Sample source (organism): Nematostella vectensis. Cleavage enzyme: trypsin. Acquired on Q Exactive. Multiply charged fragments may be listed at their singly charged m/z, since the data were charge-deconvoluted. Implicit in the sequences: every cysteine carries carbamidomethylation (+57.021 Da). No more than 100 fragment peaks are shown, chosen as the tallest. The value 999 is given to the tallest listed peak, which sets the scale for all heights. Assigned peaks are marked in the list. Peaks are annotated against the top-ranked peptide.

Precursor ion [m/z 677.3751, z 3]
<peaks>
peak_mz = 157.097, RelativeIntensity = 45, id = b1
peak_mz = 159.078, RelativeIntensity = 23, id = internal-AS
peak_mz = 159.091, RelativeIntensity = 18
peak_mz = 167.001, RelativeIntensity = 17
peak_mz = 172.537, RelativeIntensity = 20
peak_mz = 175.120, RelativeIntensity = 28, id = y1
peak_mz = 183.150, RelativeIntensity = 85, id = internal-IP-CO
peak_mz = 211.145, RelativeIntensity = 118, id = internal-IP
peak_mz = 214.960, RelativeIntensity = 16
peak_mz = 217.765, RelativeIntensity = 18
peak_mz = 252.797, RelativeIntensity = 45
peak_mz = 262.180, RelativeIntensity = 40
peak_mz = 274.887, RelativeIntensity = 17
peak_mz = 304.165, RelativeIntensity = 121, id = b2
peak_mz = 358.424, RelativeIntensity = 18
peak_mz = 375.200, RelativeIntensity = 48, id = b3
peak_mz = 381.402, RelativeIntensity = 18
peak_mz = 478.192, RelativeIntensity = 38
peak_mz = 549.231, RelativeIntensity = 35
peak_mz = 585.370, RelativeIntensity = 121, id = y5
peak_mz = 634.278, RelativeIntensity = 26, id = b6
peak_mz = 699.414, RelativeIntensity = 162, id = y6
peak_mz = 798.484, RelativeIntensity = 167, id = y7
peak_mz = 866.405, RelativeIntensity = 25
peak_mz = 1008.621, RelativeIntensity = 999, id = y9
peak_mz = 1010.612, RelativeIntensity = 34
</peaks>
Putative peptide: [Carbamyl]-LFASGDAFGIPLVNPLTVR
Chance of being right: 85%
Modified residues: carbamylation on the N-terminus
Elemental formula: C94H148N24O26
Calculated mass: 2029.0997 Da
Share of listed intensity explained: 84%
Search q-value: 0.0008
From protein: Group XV phospholipase A2 (NEMVEDRAFT_v1g192479, A7SQQ2)
Residues: 234-252